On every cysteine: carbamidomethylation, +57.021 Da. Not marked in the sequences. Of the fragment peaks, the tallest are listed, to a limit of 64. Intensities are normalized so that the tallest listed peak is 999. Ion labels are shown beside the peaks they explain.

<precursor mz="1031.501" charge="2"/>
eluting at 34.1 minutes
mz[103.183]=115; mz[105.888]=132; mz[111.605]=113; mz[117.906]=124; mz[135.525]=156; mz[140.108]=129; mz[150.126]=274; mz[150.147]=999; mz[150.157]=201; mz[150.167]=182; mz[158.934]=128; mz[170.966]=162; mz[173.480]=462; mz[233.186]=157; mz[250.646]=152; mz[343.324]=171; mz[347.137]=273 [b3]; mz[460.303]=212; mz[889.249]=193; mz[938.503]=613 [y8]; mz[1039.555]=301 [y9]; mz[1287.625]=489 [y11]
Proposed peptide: SVCVETVTM(ox)TPEQQAPIR
Confidence: uncertain, 60%

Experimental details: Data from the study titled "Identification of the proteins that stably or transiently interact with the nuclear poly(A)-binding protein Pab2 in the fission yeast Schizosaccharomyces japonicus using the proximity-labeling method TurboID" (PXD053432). Sample from Schizosaccharomyces japonicus. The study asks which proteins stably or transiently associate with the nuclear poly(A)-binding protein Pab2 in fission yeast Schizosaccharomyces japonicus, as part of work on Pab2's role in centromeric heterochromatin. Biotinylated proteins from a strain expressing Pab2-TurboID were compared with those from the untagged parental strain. Recorded for this sample: material: vegetative cells; genotype: Pab2-TurboID fusion; treatment: bait: Pab2-TurboID proximity labeling; extract: streptavidin enrichment of biotinylated proteins. Protease: trypsin. The instrument in this experiment was Orbitrap Fusion; ions were fragmented by HCD.